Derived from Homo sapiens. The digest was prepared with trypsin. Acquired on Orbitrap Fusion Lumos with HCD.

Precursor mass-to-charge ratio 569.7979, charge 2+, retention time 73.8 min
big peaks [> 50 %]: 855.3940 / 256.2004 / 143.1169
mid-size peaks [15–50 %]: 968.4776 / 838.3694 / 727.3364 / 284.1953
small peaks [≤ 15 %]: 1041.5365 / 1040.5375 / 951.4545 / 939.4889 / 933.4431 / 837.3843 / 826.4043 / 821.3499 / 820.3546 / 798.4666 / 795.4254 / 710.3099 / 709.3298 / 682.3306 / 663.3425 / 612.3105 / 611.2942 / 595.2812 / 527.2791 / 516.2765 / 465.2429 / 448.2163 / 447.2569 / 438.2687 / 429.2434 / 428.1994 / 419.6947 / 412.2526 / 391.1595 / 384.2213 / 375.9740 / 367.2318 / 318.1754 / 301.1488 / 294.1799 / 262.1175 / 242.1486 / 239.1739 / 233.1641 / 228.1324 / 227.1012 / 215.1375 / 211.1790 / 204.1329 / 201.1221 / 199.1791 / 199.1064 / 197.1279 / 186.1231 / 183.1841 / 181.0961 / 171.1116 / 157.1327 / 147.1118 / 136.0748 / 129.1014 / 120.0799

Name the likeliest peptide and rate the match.
[+57.0215]-LLQDFFNGK (0.85)

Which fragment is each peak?
imm(F) at 120.0799; y1-H2O+ at 129.1014; a1+ at 143.1169; y1+ at 147.1118; b1+ at 171.1116; y2-H2O+ at 186.1231; y2+ at 204.1329; internal LQ at 242.1486; a2+ at 256.2004; internal FN at 262.1175; b2+ at 284.1953; y3-NH3+ at 301.1488; y3+ at 318.1754; internal QDF at 391.1595; b3+ at 412.2526; y7++ at 428.1994; y4-NH3+ at 448.2163; y4+ at 465.2429; b4+ at 527.2791; y5-NH3+ at 595.2812; y5+ at 612.3105; y6-H2O+ at 709.3298; y6-NH3+ at 710.3099; y6+ at 727.3364; y7-H2O+ at 837.3843; y7-NH3+ at 838.3694; y7+ at 855.3940; y8-NH3+ at 951.4545; y8+ at 968.4776

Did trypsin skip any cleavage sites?
Zero missed sites.

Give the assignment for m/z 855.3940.
The peak at m/z 855.3940 belongs to y7+, i.e. the last 7 residues (QDFFNGK), charge 1+.

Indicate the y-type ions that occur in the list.
y1, y2, y3, y4, y5, y6, y7 and y8.